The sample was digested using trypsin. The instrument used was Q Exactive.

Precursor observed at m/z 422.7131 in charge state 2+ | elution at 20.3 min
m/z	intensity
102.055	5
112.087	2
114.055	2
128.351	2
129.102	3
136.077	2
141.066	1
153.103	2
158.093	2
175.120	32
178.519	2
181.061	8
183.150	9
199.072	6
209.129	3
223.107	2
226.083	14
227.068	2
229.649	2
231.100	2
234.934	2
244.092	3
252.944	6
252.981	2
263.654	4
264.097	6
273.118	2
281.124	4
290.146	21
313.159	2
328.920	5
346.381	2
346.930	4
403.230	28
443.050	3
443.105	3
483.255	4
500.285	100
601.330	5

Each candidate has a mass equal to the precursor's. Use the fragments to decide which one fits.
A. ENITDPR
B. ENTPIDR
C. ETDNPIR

Pick B, ENTPIDR.

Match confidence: 99%
Fragment assignments:
- 175.120: y1
- 290.146: y2
- 403.230: y3
- 500.285: y4
- 601.330: y5
- 244.092: b2
- 158.093: y1-NH3
- 273.118: y2-NH3
- 483.255: y4-NH3
- 226.083: b2-H2O
- 227.068: b2-NH3
- 102.055: a1
- 112.087: imm. R-NH3